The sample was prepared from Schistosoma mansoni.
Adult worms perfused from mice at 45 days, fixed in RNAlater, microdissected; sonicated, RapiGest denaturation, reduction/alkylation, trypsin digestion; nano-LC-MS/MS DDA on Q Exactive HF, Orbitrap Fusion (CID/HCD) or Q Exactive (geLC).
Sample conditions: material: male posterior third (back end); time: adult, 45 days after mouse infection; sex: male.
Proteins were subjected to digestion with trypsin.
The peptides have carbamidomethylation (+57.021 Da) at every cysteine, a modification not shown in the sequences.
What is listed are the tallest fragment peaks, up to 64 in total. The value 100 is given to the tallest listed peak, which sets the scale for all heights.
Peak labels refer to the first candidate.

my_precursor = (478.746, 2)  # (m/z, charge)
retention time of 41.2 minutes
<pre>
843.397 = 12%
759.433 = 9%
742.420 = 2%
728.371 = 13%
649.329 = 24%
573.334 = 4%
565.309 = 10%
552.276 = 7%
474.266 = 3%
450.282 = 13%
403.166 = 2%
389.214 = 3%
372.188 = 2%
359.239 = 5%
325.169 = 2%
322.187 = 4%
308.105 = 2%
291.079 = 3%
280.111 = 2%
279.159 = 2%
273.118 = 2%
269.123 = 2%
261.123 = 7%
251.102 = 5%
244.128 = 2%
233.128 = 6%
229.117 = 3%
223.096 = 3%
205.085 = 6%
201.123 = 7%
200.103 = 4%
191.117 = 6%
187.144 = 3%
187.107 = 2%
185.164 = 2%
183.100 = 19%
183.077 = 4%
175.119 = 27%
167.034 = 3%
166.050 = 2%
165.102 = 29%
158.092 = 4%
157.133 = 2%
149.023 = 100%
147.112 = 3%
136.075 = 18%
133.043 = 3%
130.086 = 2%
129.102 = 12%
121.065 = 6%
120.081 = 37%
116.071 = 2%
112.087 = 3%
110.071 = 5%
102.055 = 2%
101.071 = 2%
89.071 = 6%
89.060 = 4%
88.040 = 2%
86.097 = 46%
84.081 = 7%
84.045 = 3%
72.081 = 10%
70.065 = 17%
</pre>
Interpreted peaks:
immonium K-NH3	84.081
immonium L/I	86.097
immonium D	88.040
immonium R-NH3	112.087
immonium F	120.081
immonium Y	136.075
y1-NH3	158.092
y1	175.119
a2	201.123
b2	229.117
y2	322.187
y3	450.282
y4	565.309
y5	728.371
y6	843.397
Candidate: LDYDKFR
Assignment confidence: 0.99
Close rivals: none close
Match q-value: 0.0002
From protein: Putative endophilin B1 (A0A3Q0KS21)
Position in protein: 171-177
Taxon: Schistosoma mansoni
Observed mass: 955.477 Da
Stretches of unproven order: none